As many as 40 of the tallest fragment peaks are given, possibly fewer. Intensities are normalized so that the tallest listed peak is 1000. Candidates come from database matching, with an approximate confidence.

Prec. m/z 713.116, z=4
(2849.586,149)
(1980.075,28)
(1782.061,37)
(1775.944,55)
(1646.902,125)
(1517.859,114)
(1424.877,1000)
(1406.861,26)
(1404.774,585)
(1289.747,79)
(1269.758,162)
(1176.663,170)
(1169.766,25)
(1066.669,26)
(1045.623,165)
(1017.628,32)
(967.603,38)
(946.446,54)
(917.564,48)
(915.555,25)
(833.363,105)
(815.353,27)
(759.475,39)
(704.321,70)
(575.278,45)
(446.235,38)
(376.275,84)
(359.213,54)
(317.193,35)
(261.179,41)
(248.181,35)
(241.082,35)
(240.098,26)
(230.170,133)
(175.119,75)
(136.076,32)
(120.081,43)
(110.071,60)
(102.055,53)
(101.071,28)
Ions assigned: 101.07 imm Q, 102.06 imm E, 175.12 y1, 230.17 tag ion, 317.19 y3, 446.24 y4, 575.28 y5, 704.32 y6, 815.35 y7-H2O, 833.36 y7, 917.56 b4, 946.45 y8, 1017.63 a5, 1045.62 b5, 1176.66 b6, 1289.75 b7, 1404.77 b8, 1517.86 b9, 1646.90 b10, 1775.94 b11
Best candidate: (tmt)-K(tmt)MAQQMLDLEEQLEEEEAAR
ID confidence: very high
Chemical formula: C114[13C]8H203N29[15N]2O42S2 | Calculated monoisotopic mass: 2848.4352 Da | Intensity explained: 51% | Bond coverage: 15 of 19 | Protein match: Myosin-11 (MYH11, P35749) | Position in protein: 947-966 | Order not shown by the fragments: K1-Q4

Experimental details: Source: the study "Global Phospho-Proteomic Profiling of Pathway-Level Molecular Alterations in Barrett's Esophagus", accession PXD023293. The biological source of the sample is Homo sapiens. Conditions of this sample: material: esophageal biopsy; multiplexed: Barrett's esophagus, paired adjacent normal and non-Barrett's control biopsies. The digest was prepared with trypsin. What were the spectra measured on? Q Exactive HF-X. These are deconvoluted peaks, so an ion of higher charge, the precursor included, can appear at its 1+ m/z.